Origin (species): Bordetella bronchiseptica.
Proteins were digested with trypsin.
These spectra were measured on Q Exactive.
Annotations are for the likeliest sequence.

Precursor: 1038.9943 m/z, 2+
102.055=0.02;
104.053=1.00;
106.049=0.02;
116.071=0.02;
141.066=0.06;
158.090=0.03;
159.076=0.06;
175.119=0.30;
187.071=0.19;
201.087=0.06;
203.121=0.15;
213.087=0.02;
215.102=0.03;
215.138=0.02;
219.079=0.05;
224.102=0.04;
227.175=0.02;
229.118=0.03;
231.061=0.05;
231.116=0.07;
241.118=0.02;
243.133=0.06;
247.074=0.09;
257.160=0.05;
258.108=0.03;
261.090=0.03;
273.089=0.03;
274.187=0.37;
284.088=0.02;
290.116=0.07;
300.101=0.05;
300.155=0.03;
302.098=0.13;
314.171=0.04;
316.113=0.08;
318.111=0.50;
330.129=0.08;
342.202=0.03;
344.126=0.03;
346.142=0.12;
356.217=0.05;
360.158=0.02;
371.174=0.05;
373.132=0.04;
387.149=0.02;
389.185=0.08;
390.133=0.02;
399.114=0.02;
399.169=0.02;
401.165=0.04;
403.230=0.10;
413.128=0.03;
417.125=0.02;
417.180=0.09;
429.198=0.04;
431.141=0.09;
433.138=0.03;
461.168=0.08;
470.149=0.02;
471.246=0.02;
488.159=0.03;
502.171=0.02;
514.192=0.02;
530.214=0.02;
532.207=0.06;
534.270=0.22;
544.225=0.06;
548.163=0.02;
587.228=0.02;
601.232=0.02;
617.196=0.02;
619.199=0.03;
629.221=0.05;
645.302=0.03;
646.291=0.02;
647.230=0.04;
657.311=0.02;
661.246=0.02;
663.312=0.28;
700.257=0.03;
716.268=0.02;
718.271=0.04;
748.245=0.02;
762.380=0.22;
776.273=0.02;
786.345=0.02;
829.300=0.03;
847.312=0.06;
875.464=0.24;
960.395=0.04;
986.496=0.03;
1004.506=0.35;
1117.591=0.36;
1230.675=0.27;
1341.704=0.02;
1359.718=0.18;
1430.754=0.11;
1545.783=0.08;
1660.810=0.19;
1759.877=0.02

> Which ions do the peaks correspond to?
E immonium at 102.055, M immonium at 104.053, y1-NH3 at 158.090, a2 at 159.076, y1 at 175.119, b2 at 187.071, internal AE at 201.087, internal MV-CO at 203.121, internal VD at 215.102, internal EL-CO at 215.138, internal DM-CO at 219.079, internal LL at 227.175, internal VE at 229.118, internal DD at 231.061, internal MV at 231.116, internal EL at 243.133, internal DM at 247.074, y2-NH3 at 257.160, internal EM at 261.090, y2 at 274.187, a3 at 290.116, b3-H2O at 300.101, internal DDA at 302.098, internal AEL at 314.171, internal DAE at 316.113, b3 at 318.111, internal VDD at 330.129, internal ELV at 342.202, internal DMV at 346.142, internal ELL at 356.217, internal VEM at 360.158, a4 at 389.185, internal EME at 390.133, b4-H2O at 399.169, internal VDDA at 401.165, y3 at 403.230, b4 at 417.180, internal DAEL at 429.198, internal DDAE at 431.141, internal DMVD at 461.168, internal ELVE at 471.246, b5-H2O at 514.192, b5 at 532.207, y4 at 534.270, b6-H2O at 629.221, y5-H2O at 645.302, y5-NH3 at 646.291, b6 at 647.230, y5 at 663.312, b7-H2O at 700.257, b7 at 718.271, y6 at 762.380, b8-H2O at 829.300, b8 at 847.312, y7 at 875.464, b9 at 960.395, y8-H2O at 986.496, y8 at 1004.506, y9 at 1117.591, y10 at 1230.675, y11-H2O at 1341.704, y11 at 1359.718, y12 at 1430.754, y13 at 1545.783, y14 at 1660.810, y15 at 1759.877

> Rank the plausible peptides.
ADMVDDAELLELVEMEVR
Probability correct: 0.99